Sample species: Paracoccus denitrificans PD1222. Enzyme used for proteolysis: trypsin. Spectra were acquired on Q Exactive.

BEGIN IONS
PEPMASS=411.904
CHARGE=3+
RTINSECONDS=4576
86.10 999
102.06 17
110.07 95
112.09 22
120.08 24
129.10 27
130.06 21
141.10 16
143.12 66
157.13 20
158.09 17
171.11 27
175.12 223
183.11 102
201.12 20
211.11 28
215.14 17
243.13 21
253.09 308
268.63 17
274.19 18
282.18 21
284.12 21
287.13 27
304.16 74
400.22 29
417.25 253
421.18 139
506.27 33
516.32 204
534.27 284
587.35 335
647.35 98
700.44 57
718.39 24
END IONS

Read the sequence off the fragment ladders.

A neutral mass of 1232.690 Da follows from the precursor at m/z 411.904 with charge 3+.

We read the y series from the C-terminus, starting from water plus a proton (19.018):
y1 175.12: +156.10 = R
y2 304.16: +129.04 = E
y3 417.25: +113.09 = L/I
y4 516.32: +99.07 = V
y5 587.35: +71.03 = A
y6 700.44: +113.09 = L/I
Gap between the last y ion and the whole peptide (MH+): 533.26 = a gap (residues unknown)

b ladder as read from the N-terminus, with a proton (1.007) as the base:
b2 253.09: +252.08 = a gap consistent with D + H
b4 421.18: +168.09 = a gap consistent with A + P
b5 534.27: +113.09 = L/I
b6 647.35: +113.08 = L/I
b7 718.39: +71.04 = A

What the steps support is [gap 252.08][gap 168.09]LLAVLER; they leave the rest open. Leu and Ile weigh the same, so both are written L.

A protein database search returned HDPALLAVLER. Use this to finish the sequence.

HD weighs 252.086, for the gap of 252.08.
PA weighs 168.090, for the gap of 168.09.
Calculated mass 1232.688 Da; observed 1232.690 Da.

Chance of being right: 99%
Assigned peaks: 175.12 is y1; 304.16 is y2; 417.25 is y3; 516.32 is y4; 587.35 is y5; 700.44 is y6; 253.09 is b2; 421.18 is b4; 534.27 is b5; 647.35 is b6; 718.39 is b7; 158.09 is y1-NH3; 287.13 is y2-NH3; 400.22 is y3-NH3; 506.27 is a5; 143.12 is AV-CO internal; 171.11 is AV internal; 215.14 is LE-CO internal; 243.13 is LE internal; 282.18 is PAL internal; 284.12 is DPA internal; 86.10 is L/I immonium; 102.06 is E immonium; 110.07 is H immonium; 112.09 is R-NH3 immonium